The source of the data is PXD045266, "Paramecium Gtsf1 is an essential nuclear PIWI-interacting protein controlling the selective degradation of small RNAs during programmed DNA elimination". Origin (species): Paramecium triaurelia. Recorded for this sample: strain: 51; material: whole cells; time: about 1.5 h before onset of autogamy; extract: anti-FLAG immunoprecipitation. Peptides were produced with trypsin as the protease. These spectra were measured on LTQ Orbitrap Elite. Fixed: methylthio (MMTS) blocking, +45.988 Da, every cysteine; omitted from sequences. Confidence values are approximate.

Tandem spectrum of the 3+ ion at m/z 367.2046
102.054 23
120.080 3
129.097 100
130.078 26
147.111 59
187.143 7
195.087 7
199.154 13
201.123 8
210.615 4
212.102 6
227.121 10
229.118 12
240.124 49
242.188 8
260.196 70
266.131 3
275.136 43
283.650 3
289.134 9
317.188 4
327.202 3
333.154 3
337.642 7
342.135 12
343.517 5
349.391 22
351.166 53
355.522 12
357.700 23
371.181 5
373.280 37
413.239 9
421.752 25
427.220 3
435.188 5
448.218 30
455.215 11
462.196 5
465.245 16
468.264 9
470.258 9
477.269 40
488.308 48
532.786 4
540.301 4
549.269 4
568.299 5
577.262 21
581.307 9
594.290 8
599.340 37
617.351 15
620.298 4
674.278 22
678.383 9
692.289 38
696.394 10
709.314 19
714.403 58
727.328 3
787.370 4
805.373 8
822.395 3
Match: EQKPEDLLK (confidence 99%)
Modifications: none
Calculated monoisotopic mass: 1098.5921 Da
Error: -0.1 ppm
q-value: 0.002
Fragment matches: {"a1+": 102.054, "y1+": 147.111, "y3++": 187.143, "internal DL-CO": 201.123, "internal DL": 229.118, "y2+": 260.196, "y6++": 357.700, "y3+": 373.280, "y7-NH3++": 413.239, "y7++": 421.752, "internal PEDL": 455.215, "b4-H2O+": 465.245, "y8-NH3++": 477.269, "y4+": 488.308, "internal PEDLL": 568.299, "b5-H2O+": 594.290, "y5-H2O+": 599.340, "y5+": 617.351, "y6-H2O+": 696.394, "b6-H2O+": 709.314, "y6+": 714.403, "b6+": 727.328, "b7-H2O+": 822.395}